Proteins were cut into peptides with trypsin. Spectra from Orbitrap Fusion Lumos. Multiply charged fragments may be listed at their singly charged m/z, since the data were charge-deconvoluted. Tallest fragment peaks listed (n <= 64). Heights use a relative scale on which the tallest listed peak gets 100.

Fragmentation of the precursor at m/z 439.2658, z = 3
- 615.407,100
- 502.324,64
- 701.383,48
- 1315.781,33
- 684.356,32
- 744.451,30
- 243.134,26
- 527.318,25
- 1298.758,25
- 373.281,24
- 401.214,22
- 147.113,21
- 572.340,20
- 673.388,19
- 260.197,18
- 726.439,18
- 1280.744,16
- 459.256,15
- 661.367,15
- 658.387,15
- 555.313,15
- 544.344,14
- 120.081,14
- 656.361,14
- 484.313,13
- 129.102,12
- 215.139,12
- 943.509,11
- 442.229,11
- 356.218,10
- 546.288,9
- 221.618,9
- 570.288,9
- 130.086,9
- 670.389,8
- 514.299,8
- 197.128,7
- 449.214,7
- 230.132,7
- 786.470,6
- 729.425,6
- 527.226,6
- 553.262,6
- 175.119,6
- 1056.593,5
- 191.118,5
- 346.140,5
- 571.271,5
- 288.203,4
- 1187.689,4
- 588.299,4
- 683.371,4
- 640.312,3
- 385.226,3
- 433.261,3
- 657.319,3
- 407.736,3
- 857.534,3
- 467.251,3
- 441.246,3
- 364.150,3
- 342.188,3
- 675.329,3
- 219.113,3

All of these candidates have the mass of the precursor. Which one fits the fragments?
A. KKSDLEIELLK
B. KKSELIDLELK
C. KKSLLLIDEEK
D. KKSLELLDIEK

Choose A, KKSDLEIELLK. For the b and y ions, the match counts are 16 for A, 7 for B, 3 for C and 3 for D.

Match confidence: 99%
Fragment ions: [(147.113, "y1"), (260.197, "y2"), (373.281, "y3"), (502.324, "y4"), (615.407, "y5"), (744.451, "y6"), (857.534, "y7"), (1187.689, "y10"), (129.102, "b2²⁺"), (459.256, "b4"), (230.132, "b4²⁺"), (572.340, "b5"), (701.383, "b6"), (407.736, "b7²⁺"), (943.509, "b8"), (1056.593, "b9"), (130.086, "y1-NH3"), (484.313, "y4-H2O"), (726.439, "y6-H2O"), (441.246, "b4-H2O"), (442.229, "b4-NH3"), (221.618, "b4-NH3²⁺"), (555.313, "b5-NH3"), (683.371, "b6-H2O"), (684.356, "b6-NH3"), (342.188, "b6-H2O²⁺"), (544.344, "a5"), (673.388, "a6"), (433.261, "precursor-H2O³⁺"), (1315.781, "precursor"), (215.139, "internal-LE-CO"), (243.134, "internal-LE"), (356.218, "internal-LEI")]